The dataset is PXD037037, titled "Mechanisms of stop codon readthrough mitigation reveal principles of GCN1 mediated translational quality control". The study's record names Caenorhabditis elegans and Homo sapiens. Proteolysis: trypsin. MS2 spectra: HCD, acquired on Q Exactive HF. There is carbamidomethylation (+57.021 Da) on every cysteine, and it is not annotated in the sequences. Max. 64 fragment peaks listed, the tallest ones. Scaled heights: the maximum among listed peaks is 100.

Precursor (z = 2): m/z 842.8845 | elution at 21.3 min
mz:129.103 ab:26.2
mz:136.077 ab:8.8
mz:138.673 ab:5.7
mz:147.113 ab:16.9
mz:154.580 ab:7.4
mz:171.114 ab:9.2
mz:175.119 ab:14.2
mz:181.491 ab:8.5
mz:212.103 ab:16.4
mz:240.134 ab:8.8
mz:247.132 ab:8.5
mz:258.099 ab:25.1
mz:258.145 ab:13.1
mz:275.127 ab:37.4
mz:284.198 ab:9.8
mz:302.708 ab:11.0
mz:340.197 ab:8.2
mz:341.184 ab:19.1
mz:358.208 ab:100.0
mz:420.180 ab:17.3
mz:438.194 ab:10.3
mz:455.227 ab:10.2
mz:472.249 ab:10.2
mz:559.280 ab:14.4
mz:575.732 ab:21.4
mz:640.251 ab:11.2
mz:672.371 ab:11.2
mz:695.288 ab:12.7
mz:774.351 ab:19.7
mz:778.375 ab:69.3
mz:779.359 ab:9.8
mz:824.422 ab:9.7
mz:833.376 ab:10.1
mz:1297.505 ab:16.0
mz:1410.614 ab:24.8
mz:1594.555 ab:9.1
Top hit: HHYEQDQETELQK
Confidence in the match: 99%
Modifications: none | Molecular formula: C71H105N21O27 | Intensity explained: 34% | Backbone bonds with an ion: 6 of 12 | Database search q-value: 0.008 | Precursor neutral mass: 1683.754 Da | Residues the ladder does not order: E4-Q5, D6-E10, L11-Q12
Ions assigned:
| m/z | ion |
|---|---|
| 147.113 | y1 |
| 774.351 | y12^2+ |
| 275.127 | b2 |
| 438.194 | b3 |
| 695.288 | b5 |
| 1297.505 | b10 |
| 129.103 | y1-H2O |
| 258.145 | y2-NH3 |
| 420.180 | b3-H2O |
| 575.732 | b9-H2O^2+ |
| 640.251 | b10-H2O^2+ |
| 247.132 | a2 |
| 136.077 | imm(Y) |